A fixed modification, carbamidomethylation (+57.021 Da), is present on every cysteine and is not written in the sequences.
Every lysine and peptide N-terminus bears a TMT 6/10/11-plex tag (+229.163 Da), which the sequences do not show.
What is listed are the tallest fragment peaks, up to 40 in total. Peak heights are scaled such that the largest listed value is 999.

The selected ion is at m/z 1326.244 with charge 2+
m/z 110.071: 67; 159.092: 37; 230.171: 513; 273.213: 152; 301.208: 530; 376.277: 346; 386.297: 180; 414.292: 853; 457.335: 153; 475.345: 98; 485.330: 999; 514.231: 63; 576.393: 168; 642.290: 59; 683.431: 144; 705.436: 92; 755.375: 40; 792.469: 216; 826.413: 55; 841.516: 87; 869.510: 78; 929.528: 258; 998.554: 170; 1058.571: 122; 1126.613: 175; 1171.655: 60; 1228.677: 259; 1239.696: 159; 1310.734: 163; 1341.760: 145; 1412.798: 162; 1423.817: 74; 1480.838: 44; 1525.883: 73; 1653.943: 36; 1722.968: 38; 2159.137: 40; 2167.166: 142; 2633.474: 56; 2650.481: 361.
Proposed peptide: ALAPTWEQLALGLEHSETVK (confidence 99%)
Modified residues: only the fixed ones
Matched intensity: 94%
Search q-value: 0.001
Observed mass: 2650.473 Da
Order not fixed by the main ion series: P4-T5
Fragment ions: 110.07: imm. H, 159.09: imm. W, 230.17: cleaved tag, 273.21: a1, 301.21: b1, 376.28: y1, 386.30: a2, 414.29: b2, 457.34: a3, 475.35: y2, 485.33: b3, 514.23: int PTWE, 576.39: y3, 642.29: int PTWEQ, 683.43: b5, 705.44: y4, 755.38: int PTWEQL, 792.47: y5, 841.52: a6, 869.51: b6, 929.53: y6, 998.55: b7, 1058.57: y7, 1126.61: b8, 1171.66: y8, 1228.68: y9, 1239.70: b9, 1310.73: b10, 1341.76: y10, 1412.80: y11, 1423.82: b11, 1480.84: b12, 1525.88: y12, 1653.94: y13, 1722.97: b14, 2159.14: b18-H2O, 2167.17: y17

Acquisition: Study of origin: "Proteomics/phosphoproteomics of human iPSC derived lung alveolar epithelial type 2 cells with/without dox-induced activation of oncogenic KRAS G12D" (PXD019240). Sample origin: Homo sapiens. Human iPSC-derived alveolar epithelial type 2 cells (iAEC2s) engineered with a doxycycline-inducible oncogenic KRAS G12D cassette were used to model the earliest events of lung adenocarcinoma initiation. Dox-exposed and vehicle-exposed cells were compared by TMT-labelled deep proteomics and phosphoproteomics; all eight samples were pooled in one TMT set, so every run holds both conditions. Sample conditions: strain: iPSC line with NKX2-1 GFP and SFTPC tdTomato reporters; material: iPSC-derived alveolar epithelial type 2 cells; genotype: doxycycline-inducible KRAS G12D in AAVS1; extract: whole proteome; tmt mix: doxycycline vs vehicle. Proteolytic enzyme: trypsin. The experiment used Q Exactive HF-X as its mass spectrometer. Multiply charged fragments may be listed at their singly charged m/z, since the data were charge-deconvoluted.